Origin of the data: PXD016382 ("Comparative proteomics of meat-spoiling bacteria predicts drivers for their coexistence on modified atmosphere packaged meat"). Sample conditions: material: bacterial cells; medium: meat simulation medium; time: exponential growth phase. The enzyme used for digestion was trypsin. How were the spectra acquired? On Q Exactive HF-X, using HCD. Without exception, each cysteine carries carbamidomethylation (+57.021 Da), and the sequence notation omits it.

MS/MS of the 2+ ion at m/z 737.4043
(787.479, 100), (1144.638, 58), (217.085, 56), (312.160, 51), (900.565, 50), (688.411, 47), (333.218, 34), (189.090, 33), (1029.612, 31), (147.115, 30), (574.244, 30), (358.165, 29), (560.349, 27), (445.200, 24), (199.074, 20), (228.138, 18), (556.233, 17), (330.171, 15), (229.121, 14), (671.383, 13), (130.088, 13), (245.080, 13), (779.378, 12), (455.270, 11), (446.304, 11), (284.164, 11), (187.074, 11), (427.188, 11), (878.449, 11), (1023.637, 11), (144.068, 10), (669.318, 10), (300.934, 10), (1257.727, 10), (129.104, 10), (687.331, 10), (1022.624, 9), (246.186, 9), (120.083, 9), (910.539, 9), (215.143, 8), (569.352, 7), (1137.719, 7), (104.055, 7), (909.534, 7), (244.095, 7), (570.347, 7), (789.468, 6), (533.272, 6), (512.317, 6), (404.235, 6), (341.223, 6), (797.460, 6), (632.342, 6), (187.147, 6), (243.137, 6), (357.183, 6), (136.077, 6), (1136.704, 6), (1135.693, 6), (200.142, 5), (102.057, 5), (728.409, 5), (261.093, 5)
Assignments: 147.115 (y1 +K), 246.186 (y2 +V), 333.218 (y3 +S), 446.304 (y4 +L), 560.349 (y5 +N), 688.411 (y6 +Q), 787.479 (y7 +V), 900.565 (y8 +I), 1029.612 (y9 +E), 1144.638 (y10 +N[Deamidated]), 1257.727 (y11 +L), 217.085 (b2 +DT), 330.171 (b3 +L), 445.200 (b4 +N[Deamidated]), 574.244 (b5 +E), 687.331 (b6 +I), 129.104 (y1-18), 130.088 (y1-17), 671.383 (y6-17), 199.074 (b2-18), 312.160 (b3-18), 427.188 (b4-18), 556.233 (b5-18), 669.318 (b6-18), 189.090 (a2), 187.147 (internal TL-28), 200.142 (internal VQ-28), 215.143 (internal TL), 228.138 (internal VQ), 229.121 (internal LN[Deamidated]), 243.137 (internal EI), 245.080 (internal N[Deamidated]E), 341.223 (internal IVQ), 358.165 (internal LN[Deamidated]E), 455.270 (internal IVQN), 102.057 (Imm-E)
Assignment: DTLN[Deamidated]EIVQNLSVK
Posterior probability: 99%
Elemental formula: C63H108N16O24 | Calculated monoisotopic mass: 1472.7722 Da | Intensity explained: 79% | Bonds covered: 11 of 12 | Protein's organism: Brochothrix thermosphacta